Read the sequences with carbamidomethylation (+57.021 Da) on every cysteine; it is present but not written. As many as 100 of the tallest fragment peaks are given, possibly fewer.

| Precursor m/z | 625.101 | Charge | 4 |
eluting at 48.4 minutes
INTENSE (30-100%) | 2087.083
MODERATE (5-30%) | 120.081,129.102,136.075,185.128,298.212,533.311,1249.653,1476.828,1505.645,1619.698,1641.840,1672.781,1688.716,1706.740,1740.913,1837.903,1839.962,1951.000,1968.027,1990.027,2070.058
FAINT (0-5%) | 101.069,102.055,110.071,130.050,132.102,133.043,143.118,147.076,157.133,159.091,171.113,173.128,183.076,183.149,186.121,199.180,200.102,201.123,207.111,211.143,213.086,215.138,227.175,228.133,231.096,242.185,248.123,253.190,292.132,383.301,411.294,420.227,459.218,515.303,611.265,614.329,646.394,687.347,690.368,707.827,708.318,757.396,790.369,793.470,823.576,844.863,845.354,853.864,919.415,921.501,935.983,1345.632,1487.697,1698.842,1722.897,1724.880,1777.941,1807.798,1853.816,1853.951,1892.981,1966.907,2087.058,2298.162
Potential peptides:
1. LALLPPDATEPHGQLVRDKVVQT (highly likely)
Modifications: none
Molecular formula: C111H185N31O34
Calculated monoisotopic mass: 2496.3700 Da
Bond coverage: 8 of 22
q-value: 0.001
Protein: Carbonyl reductase [NADPH] 3 (Cbr3, Q8K354)
Measured neutral mass: 2496.375 Da
Stretches of unproven order: L1-A2, A8-E10, P11-V21, Q22-T23
Peak annotations: 101.069 -> Q immonium, 102.055 -> y1-H2O, 110.071 -> H immonium, 157.133 -> a2, 183.149 -> internal LP-CO, 185.128 -> b2, 199.180 -> internal LL-CO, 211.143 -> internal LP, 213.086 -> internal PD, 227.175 -> internal LL, 228.133 -> internal VQ, 231.096 -> y2-NH3, 248.123 -> y2, 298.212 -> b3, 383.301 -> a4, 411.294 -> b4, 611.265 -> internal PPDATE, 1476.828 -> y13, 1777.941 -> y16, 1892.981 -> y17, 1990.027 -> y18, 2070.058 -> y19-NH3, 2087.083 -> y19

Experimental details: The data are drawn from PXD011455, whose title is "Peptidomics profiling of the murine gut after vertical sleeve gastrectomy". Source species: Mus musculus. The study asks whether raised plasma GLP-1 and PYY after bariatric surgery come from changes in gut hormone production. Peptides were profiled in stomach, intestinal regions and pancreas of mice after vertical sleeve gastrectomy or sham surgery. Sample conditions: extract: 80% acetonitrile supernatant, HLB solid phase extraction, reduced and alkylated peptides. Protease digestion: not performed. Spectra from Q Exactive.